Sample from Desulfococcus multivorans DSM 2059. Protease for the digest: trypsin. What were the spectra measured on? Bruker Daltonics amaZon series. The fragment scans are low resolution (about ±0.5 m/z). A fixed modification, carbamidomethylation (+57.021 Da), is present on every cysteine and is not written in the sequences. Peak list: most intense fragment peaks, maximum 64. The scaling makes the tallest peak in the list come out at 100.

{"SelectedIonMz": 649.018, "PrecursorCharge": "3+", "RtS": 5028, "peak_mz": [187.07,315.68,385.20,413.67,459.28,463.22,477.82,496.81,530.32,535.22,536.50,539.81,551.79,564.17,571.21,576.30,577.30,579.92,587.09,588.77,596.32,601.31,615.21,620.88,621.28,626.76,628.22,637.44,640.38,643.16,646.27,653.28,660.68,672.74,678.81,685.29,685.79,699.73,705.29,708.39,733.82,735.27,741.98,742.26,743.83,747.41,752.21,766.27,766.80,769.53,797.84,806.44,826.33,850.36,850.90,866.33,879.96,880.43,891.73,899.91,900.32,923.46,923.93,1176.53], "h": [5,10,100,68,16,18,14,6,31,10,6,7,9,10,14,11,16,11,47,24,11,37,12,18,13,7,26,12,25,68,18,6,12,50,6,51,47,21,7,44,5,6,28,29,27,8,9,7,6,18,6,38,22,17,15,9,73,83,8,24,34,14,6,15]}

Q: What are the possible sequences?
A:
1. VSFEIENGDKGPAAANVVK [99%]

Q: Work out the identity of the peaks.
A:
b2	187.07
y8^2	385.20
y9^2	413.67
y4	459.28
b4	463.22
y10^2	477.82
y5	530.32
y11^2	535.22
y12^2	564.17
b5	576.30
b11-18^2	579.92
y17^3	587.09
b11^2	588.77
y6	601.31
y13^2	620.88
b12^2	637.44
precursor-18^3	643.16
b13^2	672.74
y14^2	685.29
b6	705.29
b14^2	708.39
y15^2	742.26
b15^2	743.83
y8	769.53
y16^2	806.44
y9	826.33
b17^2	850.36
y17^2	880.43
b18^2	900.32
y18^2	923.46
b11	1176.53